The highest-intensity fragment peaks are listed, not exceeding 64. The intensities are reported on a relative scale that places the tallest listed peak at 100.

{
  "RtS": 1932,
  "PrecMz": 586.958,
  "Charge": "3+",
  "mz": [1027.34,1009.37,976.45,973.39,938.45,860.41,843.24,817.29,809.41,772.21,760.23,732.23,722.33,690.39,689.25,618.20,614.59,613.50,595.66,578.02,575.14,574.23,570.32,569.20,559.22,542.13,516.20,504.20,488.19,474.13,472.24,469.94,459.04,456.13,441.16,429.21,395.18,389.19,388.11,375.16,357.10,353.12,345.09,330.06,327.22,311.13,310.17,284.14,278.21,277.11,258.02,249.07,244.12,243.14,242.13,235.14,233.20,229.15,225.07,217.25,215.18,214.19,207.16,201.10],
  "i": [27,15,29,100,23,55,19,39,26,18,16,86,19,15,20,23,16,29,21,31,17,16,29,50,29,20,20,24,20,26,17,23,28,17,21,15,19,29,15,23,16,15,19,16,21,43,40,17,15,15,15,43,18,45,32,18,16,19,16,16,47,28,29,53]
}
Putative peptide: TM[Oxidation]LAVSLSSEEEYKR, 60%; or something unlisted, 40%
Fragment matches: {"249.07": "b2", "310.17": "b6++", "504.20": "a5 or y13+++", "732.23": "b7", "1027.34": "y8"}

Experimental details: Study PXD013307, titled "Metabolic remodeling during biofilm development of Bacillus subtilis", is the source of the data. Organism: Bacillus subtilis subsp. subtilis NCIB 3610 = ATCC 6051 = DSM 10. Sample details: strain: NCIB 3610; material: pellicle biofilm cells; time: 32 h. The digestion used trypsin. Frag. method: HCD. The fragment scans are low resolution (about ±0.5 m/z).